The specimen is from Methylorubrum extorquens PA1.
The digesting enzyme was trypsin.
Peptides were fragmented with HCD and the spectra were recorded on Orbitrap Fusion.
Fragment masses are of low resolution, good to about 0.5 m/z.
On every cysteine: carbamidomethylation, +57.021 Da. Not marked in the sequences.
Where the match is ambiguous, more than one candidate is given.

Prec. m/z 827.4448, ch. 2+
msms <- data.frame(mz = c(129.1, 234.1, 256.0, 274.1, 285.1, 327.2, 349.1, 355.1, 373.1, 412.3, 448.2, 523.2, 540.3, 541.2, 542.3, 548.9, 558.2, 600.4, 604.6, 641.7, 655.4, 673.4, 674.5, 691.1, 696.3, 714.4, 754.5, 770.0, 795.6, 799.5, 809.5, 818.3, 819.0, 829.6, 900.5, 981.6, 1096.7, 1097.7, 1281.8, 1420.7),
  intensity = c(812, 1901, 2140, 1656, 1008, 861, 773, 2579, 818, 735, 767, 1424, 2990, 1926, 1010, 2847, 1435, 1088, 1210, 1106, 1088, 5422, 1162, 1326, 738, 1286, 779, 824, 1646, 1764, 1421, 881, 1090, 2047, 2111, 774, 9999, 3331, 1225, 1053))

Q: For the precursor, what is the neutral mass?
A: Subtract 1.00728 from the m/z and multiply the result by 2: 1652.875 Da.

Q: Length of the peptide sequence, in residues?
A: The peptide is 17 residues long.

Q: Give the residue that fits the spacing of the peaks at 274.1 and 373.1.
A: gap=99.0; residue=valine (V); residue mass=99.1

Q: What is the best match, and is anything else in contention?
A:
  DGTVGQPVAGVPKVDSK, very high, 99%

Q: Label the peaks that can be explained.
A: 129.1 = y(1)-H2O, 234.1 = y(2), 256.0 = b(3)-H2O, 274.1 = b(3), 349.1 = y(3), 355.1 = b(4)-H2O, 373.1 = b(4), 412.3 = b(5)-H2O, 448.2 = y(4), 540.3 = b(6)-H2O, 548.9 = y(11)(2+), 558.2 = b(6), 641.7 = y(13)(2+), 655.4 = b(7) or y(6)-H2O, 673.4 = y(6), 674.5 = y(6)+i, 691.1 = y(14)(2+), 770.0 = y(16)(2+), 818.3 = prec-H2O(2+), 829.6 = y(8), 900.5 = y(9), 1096.7 = y(11), 1097.7 = y(11)+i, 1281.8 = y(13), 1420.7 = b(15)

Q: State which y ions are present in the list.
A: y2, y3, y4, y6, y8, y9, y11, y13, y14 and y16.

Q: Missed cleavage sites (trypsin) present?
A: 1, on the C-terminal side of K13.

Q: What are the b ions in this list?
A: b3, b4, b6 and b15.